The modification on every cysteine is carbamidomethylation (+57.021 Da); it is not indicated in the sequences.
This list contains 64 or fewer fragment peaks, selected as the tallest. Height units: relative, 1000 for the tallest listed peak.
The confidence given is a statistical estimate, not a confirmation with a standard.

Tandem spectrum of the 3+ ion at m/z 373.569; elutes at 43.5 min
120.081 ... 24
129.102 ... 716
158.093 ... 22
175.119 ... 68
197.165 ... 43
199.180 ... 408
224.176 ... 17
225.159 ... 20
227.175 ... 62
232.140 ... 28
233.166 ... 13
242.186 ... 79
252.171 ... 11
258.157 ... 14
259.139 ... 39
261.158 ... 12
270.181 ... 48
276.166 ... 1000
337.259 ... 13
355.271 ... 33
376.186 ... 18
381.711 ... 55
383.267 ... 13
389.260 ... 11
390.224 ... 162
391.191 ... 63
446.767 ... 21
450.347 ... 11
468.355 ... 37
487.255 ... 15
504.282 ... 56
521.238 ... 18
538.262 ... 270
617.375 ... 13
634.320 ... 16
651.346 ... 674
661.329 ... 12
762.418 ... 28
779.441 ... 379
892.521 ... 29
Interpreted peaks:
y1	175.119
y2	276.166
y3	391.191
y4	538.262
y5	651.346
y6	779.441
y6 2+	390.224
y7	892.521
y7 2+	446.767
b2	227.175
b4	468.355
y1-NH3	158.093
y2-H2O	258.157
y2-NH3	259.139
y4-NH3	521.238
y5-NH3	634.320
y6-NH3	762.418
y6-NH3 2+	381.711
b4-H2O	450.347
a2	199.180
int. LF-CO	233.166
int. IK	242.186
int. LF	261.158
int. LIK	355.271
int. LFD	376.186
int. KLFD	504.282
imm. F	120.081
ID: ILIKLFDTR
ID confidence: 99%
Elemental formula: C53H91N13O13
Theoretical neutral mass: 1117.6859 Da
Intensity explained: 79%
Cleavages seen: 7 of 8
Observed mass: 1117.685 Da
Stretches of unproven order: none

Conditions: The sample: run type: standard. Fragment ions were generated by HCD. Source: synthetic peptides.